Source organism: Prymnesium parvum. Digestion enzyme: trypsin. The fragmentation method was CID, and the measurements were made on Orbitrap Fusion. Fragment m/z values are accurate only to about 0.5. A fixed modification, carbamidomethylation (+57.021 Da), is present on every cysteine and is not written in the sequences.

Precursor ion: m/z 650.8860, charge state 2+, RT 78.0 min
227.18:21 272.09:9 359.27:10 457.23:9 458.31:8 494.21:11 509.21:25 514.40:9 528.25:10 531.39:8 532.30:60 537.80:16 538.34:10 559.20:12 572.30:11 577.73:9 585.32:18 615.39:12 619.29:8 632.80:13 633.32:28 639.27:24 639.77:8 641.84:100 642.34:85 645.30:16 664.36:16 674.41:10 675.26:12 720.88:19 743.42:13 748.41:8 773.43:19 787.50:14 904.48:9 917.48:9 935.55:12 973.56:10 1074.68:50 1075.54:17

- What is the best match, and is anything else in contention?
  1. LLTGETEVVVIK, probability 0.99

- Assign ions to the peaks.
  - y3 +VIK, 359.27
- y4 +V, 458.31
- y7 +TEV, 787.50
- y9 +GE, 973.56
- y10 +T, 1074.68
- y10^2, 537.80
- b2 +LL, 227.18
- b5 +TGE, 514.40
- b6 +T, 615.39
- parent-18^2, 641.84
- y10 M+1, 1075.54

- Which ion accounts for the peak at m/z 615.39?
  Identity of m/z 615.39: b6 - the first 6 residues (LLTGET), charge 1+.

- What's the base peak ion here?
  The m/z 641.84 peak is parent-18^2, meaning the whole peptide after loss of water.

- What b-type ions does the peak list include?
  b2, b5 and b6.